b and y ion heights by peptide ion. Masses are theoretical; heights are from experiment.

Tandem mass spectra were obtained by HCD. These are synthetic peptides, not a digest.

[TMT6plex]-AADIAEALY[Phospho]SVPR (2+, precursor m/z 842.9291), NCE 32
487.271 (100) = b3
272.172 (68) = y2
301.207 (32) = b1
800.435 (28) = b6
1198.587 (28) = y10
600.355 (24) = b4
871.472 (23) = b7
885.423 (23) = y7
372.244 (20) = b2
1085.503 (20) = y9
175.119 (18) = y1
671.393 (18) = b5
1314.618 (11) = b10
984.556 (10) = b8
371.240 (8) = y3
458.272 (7) = y4
701.302 (7) = y5
1014.466 (7) = y8
1384.651 (7) = y12
814.386 (6) = y6
1313.614 (6) = y11
1227.586 (4) = b9
1413.686 (4) = b11
1510.739 (4) = b12

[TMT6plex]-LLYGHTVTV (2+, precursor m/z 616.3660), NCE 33
457.768 (100) = b6++
407.245 (56) = b5++
676.423 (20) = b4
507.303 (16) = b7++
557.827 (13) = b8++
110.071 (12) = imm H
219.134 (11) = y2
813.482 (8) = b5
456.338 (4) = b2
619.402 (4) = b3
343.254 (3) = b1
914.530 (2) = b6

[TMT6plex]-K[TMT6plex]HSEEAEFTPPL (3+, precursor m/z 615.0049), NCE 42
229.155 (100) = y2
326.207 (76) = y3
535.306 (72) = b5++
635.346 (70) = b7++
570.824 (50) = b6++
470.784 (26) = b4++
362.747 (10) = b2++
406.263 (9) = b3++
708.880 (9) = b8++
587.428 (7) = b1
294.218 (3) = b1++
724.487 (2) = b2
1069.604 (2) = b5
1269.684 (2) = b7
1140.641 (1) = b6

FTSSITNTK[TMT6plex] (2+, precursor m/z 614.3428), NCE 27
692.414 (100) = y4
376.276 (48) = y1
852.410 (47) = b8
591.366 (34) = y3
477.323 (18) = y2
249.123 (17) = b2
805.498 (13) = y5
979.562 (12) = y7
423.187 (8) = b4
536.271 (8) = b5
892.530 (8) = y6
336.155 (3) = b3
346.711 (3) = y4++
403.253 (3) = y5++
540.809 (3) = y8++

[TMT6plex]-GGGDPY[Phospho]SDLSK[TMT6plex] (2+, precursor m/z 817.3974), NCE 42
516.262 (100) = b4
576.392 (18) = y3
376.276 (16) = y1
463.308 (14) = y2
1118.533 (9) = y7
287.192 (8) = b1
344.213 (6) = b2
401.235 (6) = b3
778.451 (4) = y5
1058.403 (4) = b8
691.419 (3) = y4
559.770 (1) = y7++
613.314 (1) = b5

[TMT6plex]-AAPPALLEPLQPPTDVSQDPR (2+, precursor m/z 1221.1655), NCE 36
272.172 (100) = y2
372.244 (35) = b2
1111.538 (20) = y10
301.207 (19) = b1
992.598 (17) = b8
1449.733 (12) = y13
175.119 (10) = y1
750.471 (10) = b6
1035.547 (10) = y19++
701.358 (8) = y6
863.555 (7) = b7
1330.793 (7) = b11
637.387 (6) = b5
469.297 (3) = b3
1202.735 (2) = b10
1578.776 (2) = y14
1691.860 (2) = y15
1014.485 (1) = y9

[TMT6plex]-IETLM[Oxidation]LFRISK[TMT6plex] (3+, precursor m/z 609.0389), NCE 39
463.308 (100) = y2
576.392 (86) = y3
573.345 (64) = b3
343.254 (50) = b1
376.276 (50) = y1
686.429 (50) = b4
472.297 (43) = b2
440.284 (14) = y5++
496.826 (14) = y6++
833.464 (14) = b5
366.750 (7) = y4++
741.931 (7) = y10++
946.548 (7) = b6

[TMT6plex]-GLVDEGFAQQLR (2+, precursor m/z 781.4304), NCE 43
175.119 (100) = y1
287.192 (99) = b1
400.276 (70) = b2
614.371 (62) = b4
800.435 (51) = b6
948.490 (46) = y8
499.344 (29) = b3
819.447 (25) = y7
947.504 (22) = b7
288.203 (21) = y2
743.414 (17) = b5
1018.541 (12) = b8
416.262 (10) = y3
1063.517 (9) = y9
544.320 (6) = y4
1146.599 (5) = b9
1162.585 (5) = y10
762.426 (3) = y6
532.262 (2) = y9++
1275.669 (2) = y11